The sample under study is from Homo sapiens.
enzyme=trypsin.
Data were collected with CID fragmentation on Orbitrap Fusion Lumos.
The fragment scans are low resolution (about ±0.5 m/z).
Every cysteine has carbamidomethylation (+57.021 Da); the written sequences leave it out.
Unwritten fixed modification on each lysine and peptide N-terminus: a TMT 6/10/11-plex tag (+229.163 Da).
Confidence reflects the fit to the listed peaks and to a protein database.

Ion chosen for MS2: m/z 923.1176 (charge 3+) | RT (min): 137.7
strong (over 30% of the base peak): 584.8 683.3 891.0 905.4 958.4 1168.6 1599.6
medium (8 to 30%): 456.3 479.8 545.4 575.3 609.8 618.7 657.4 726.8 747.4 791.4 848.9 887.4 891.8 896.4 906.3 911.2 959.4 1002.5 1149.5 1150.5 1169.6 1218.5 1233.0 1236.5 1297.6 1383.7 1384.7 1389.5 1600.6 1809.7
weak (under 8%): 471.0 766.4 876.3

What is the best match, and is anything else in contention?
DVNVTEDFSFSEPLPNTTNQQR
Estimated probability: 0.99

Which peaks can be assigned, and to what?
471.0 is y8-H2O++ | 479.8 is y8++ | 545.4 is y4 | 575.3 is b8++ | 584.8 is y10++ | 657.4 is b4 | 726.8 is b11-H2O++ | 747.4 is y6 | 766.4 is y13++ | 791.4 is b12-H2O++ | 848.9 is b13++ | 887.4 is b6 | 896.4 is b14-H2O++ | 905.4 is b14++ | 958.4 is y8 | 959.4 is y8 iso1 | 1002.5 is b7 | 1149.5 is b8 | 1150.5 is b8 iso1 | 1168.6 is y10 | 1169.6 is y10 iso1 | 1218.5 is b9-H2O | 1233.0 is b20++ | 1236.5 is b9 | 1297.6 is y11 | 1383.7 is b10 | 1599.6 is b12 | 1600.6 is b12 iso1 | 1809.7 is b14

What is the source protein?
RecQ-like DNA helicase BLM (BLM, P54132), residues 64 to 85.

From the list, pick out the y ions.
y4, y6, y8, y10, y11 and y13.

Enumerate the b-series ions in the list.
b4, b6, b7, b8, b9, b10, b12, b13, b14 and b20.

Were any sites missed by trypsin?
There are none.